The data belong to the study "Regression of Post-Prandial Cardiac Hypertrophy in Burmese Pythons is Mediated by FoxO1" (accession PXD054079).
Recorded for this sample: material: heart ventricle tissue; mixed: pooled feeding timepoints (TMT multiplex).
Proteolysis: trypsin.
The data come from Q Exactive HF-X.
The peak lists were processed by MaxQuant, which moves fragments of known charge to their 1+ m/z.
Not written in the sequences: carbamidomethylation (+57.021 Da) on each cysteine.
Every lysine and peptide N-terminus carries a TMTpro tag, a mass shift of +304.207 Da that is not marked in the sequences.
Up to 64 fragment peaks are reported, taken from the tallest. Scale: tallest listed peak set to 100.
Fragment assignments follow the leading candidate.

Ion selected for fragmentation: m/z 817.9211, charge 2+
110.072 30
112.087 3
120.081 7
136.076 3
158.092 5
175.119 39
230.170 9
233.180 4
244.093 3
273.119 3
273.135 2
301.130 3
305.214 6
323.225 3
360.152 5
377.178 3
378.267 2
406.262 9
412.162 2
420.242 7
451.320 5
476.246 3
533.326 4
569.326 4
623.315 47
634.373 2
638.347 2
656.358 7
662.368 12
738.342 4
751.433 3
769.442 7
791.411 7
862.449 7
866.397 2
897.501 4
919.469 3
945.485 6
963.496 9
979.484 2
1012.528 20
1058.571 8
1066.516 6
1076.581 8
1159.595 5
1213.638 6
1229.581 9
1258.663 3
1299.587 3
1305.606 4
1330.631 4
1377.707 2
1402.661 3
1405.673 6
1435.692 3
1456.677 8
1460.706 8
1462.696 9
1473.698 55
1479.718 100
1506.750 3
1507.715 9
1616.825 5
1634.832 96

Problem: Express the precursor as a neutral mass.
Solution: 1633.828 Da, found by subtracting 1.00728 from the m/z and multiplying the difference by 2.

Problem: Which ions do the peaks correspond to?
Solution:
- imm(R-NH3), 112.087
- imm(F), 120.081
- imm(Y), 136.076
- y1-NH3, 158.092
- y1, 175.119
- y2-NH3, 273.119
- whole tag, 305.214
- y3-NH3, 360.152
- y3, 377.178
- a1, 378.267
- b1, 406.262
- y4, 476.246
- b2, 569.326
- y5, 623.315
- b3-H2O, 638.347
- b3, 656.358
- y6, 738.342
- b4-H2O, 751.433
- b4, 769.442
- y7, 866.397
- b5, 897.501
- y8, 979.484
- b6, 1012.528
- y9, 1066.516
- b7, 1159.595
- y10, 1229.581
- b8, 1258.663
- precursor, 1634.832

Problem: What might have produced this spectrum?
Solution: TYSLQDFVSDR (confidence 0.99)

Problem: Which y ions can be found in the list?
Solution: y1, y3, y4, y5, y6, y7, y8, y9 and y10.

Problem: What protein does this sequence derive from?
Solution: Calcium-activated chloride channel regulator 1-like isoform X1 (LOC103057888, A0A9F2PM62), residues 537 to 547.